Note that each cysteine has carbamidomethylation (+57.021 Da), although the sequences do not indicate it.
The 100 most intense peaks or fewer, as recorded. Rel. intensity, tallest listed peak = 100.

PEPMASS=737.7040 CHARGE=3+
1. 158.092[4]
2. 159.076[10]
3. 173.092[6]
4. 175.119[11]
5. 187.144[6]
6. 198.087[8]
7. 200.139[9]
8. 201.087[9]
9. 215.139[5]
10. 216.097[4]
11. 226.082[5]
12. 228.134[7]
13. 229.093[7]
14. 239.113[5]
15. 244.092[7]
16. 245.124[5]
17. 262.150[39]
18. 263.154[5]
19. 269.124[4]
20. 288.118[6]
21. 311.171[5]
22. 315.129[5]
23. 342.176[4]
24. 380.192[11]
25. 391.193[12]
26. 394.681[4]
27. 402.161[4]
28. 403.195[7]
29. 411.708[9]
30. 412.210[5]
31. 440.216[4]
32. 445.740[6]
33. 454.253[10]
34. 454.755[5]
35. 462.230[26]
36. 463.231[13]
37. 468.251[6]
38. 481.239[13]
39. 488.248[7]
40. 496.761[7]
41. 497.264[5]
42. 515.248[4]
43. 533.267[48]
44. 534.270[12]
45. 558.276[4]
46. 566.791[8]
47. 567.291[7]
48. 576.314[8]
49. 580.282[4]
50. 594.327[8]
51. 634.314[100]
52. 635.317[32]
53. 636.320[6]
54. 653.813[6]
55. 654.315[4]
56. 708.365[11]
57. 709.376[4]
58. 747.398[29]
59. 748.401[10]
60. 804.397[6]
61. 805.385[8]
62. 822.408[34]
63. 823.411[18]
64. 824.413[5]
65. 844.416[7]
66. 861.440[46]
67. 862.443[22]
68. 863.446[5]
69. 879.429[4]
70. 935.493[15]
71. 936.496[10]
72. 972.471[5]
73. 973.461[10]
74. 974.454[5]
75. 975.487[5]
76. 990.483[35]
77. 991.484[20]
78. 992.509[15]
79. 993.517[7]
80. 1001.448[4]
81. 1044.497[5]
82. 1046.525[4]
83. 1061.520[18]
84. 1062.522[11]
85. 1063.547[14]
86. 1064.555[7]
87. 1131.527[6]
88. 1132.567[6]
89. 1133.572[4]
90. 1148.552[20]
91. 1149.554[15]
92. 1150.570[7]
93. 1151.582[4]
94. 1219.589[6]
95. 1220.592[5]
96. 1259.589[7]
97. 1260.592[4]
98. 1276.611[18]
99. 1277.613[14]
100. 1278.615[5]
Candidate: LEHTINNLGASAENLTAAESR [99%]
Mods: none; Explained intensity: 92%; Cleavages seen: 18 of 20; Source protein: Flagellin (fla, L7VMT1); Location: 352-372
Assigned peaks: y6 at 634.31 | y5 at 533.27 | y8 at 861.44 | y2 at 262.15 | y9 at 990.48 | b7 at 822.41 | y6 M+1 at 635.32 | y7 at 747.40 | y4 at 462.23 | y8 M+1 at 862.44 | y9 M+1 at 991.48 | y11 at 1148.55 | y10 at 1061.52 | y13 at 1276.61 | b7 M+1 at 823.41 | b9 at 992.51 | y11 M+1 at 1149.55 | b8 at 935.49 | b10 at 1063.55 | y13 M+1 at 1277.61 | y4 M+1 at 463.23 | b4 at 481.24 | y3 at 391.19 | y5 M+1 at 534.27 | b3 at 380.19 | y10 M+1 at 1062.52 | b6 at 708.37 | y1 at 175.12 | b8 M+1 at 936.50 | y7 M+1 at 748.40 | y9-NH3 at 973.46 | AS internal at 159.08 | b7²⁺ at 411.71 | AE internal at 201.09 | IN-CO internal at 200.14 | b11-H2O²⁺ at 566.79 | b7-NH3 at 805.39 | b5 at 594.33 | b5-H2O at 576.31 | GAS-H2O internal at 198.09 | b11-H2O²⁺ M+1 at 567.29 | b9 M+1 at 993.52 | b10 M+1 at 1064.56 | b9²⁺ at 496.76 | IN internal at 228.13 | EN internal at 244.09 | NN internal at 229.09 | b9-NH3²⁺ at 488.25 | y8-NH3 at 844.42 | b7-NH3²⁺ at 403.20 | y13-NH3 at 1259.59 | y6 M+2 at 636.32 | b8²⁺ at 468.25 | TA internal at 173.09 | y11-NH3 at 1131.53 | b7-H2O at 804.40 | SAE internal at 288.12 | y12 at 1219.59 | b11-H2O at 1132.57 | y8 M+2 at 863.45 | y13 M+2 at 1278.62 | HT internal at 239.11 | y9-H2O at 972.47 | AEN internal at 315.13 | y2-NH3 at 245.12 | EN-H2O internal at 226.08 | a2 at 215.14 | y10-NH3 at 1044.50 | b9²⁺ M+1 at 497.26 | y2 M+1 at 263.15 | b7²⁺ M+1 at 412.21 | b7 M+2 at 824.41 | y12 M+1 at 1220.59 | b19²⁺ at 975.49 | b11-H2O M+1 at 1133.57 | b10-NH3 at 1046.53 | GAS internal at 216.10 | SAEN internal at 402.16 | y13-NH3 M+1 at 1260.59 | y1-NH3 at 158.09 | INN internal at 342.18

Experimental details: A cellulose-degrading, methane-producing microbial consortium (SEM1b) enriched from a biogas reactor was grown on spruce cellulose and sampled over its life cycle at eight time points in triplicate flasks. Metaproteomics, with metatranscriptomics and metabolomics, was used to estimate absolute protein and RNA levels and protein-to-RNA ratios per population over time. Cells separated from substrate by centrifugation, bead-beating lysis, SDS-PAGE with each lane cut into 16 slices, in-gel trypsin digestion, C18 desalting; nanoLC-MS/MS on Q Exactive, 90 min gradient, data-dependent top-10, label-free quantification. The sample: organism: SEM1b microbial consortium (Ruminiclostridium thermocellum, Coprothermobacter proteolyticus, Methanothermobacter thermautotrophicus and others); material: cells from culture; medium: spruce cellulose medium; time: 18 h. Enzyme: trypsin. The mass spectrometer used was Q Exactive, with HCD as the fragmentation method.